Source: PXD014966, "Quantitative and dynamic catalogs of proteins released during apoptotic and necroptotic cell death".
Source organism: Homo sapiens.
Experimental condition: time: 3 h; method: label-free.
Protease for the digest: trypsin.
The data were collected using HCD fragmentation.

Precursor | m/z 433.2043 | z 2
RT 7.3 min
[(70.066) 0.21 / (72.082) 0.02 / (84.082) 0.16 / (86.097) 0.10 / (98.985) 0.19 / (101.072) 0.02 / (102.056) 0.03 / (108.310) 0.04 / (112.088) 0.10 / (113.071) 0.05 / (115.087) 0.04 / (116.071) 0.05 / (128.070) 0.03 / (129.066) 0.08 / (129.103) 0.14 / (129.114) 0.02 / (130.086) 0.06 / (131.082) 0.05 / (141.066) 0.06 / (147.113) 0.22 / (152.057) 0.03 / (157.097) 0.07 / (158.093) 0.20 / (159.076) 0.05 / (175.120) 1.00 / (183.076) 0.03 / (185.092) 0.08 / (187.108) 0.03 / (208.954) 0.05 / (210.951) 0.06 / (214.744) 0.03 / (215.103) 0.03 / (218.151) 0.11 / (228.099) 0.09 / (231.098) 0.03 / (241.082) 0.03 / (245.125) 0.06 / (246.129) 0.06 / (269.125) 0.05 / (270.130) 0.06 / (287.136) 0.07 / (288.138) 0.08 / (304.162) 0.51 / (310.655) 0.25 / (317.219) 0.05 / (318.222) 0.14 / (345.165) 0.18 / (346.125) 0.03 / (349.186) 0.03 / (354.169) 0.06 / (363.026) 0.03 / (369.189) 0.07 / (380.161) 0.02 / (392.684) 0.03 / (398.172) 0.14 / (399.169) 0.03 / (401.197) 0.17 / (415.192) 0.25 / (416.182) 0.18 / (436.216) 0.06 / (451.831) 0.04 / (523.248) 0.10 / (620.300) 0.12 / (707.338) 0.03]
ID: GTSPSSSSR - high, 99%
Elemental formula: C32H56N12O16 | Cleavages seen: 6 of 8 | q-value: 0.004 | Protein: Nuclear pore complex protein Nup93 (NUP93, Q8N1F7) | Position in protein: 765-773 | Residues whose order the peaks leave open: G1-T2
Identified fragments: y1+ +R = 175.120; y3+ +SS = 349.186; y4+ +S = 436.216; y5+ +S = 523.248; y6+ +P = 620.300; y6++ = 310.655; y7+ +S = 707.338; y7++ = 354.169; b2+ +GT = 159.076; y1-NH3+ = 158.093; y2-NH3+ = 245.125; y7-H2O++ = 345.165; b2-H2O+ = 141.066; b3-H2O+ = 228.099; a2+ = 131.082; imm(P) = 70.066; imm(R-NH3) = 112.088; imm(R) = 129.114